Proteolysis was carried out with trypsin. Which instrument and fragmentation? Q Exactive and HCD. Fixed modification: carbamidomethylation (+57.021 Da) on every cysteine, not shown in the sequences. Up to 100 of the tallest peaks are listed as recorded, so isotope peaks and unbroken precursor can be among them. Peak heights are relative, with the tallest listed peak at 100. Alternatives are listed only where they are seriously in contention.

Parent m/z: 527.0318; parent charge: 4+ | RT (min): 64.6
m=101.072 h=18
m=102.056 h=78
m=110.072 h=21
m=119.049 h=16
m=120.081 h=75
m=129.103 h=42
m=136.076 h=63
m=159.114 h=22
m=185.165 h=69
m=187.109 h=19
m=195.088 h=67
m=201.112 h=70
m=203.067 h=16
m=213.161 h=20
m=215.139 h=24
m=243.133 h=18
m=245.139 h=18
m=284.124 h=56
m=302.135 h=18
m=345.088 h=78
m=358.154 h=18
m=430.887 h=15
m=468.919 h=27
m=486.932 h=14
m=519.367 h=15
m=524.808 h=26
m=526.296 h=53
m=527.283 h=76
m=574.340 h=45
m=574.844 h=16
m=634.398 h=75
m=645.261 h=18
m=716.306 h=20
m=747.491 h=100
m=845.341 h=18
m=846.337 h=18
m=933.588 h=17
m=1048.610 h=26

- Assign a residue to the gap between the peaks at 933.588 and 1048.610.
  For a gap of 115.022, the match is aspartate (D), with residue mass 115.027.

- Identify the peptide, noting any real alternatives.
  GHYTEGAELVDSVLDVVR(+10.01)K(+8.01), probability 0.99

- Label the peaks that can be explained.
  immonium E at 102.056, immonium H at 110.072, immonium Y at 136.076, SV-CO internal at 159.114, LV-CO internal at 185.165, SV internal at 187.109, b2 at 195.088, DS internal at 203.067, LV internal at 213.161, EL-CO internal at 215.139, EL internal at 243.133, VDS-H2O internal at 284.124, VDS internal at 302.135, b3 at 358.154, y4 at 519.367, y9^2+ at 524.808, y10^2+ at 574.340, y10^2+ iso1 at 574.844, y5 at 634.398, b6 at 645.261, b7 at 716.306, y6 at 747.491, b8 at 845.341, b8 iso1 at 846.337, y8 at 933.588, y9 at 1048.610

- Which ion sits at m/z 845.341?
  The identity of the m/z 845.341 peak is b8: the first 8 residues (GHYTEGAE), charge 1+.

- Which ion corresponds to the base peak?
  Peak at m/z 747.491, assigned y6: the last 6 residues (LDVVRK), charge 1+.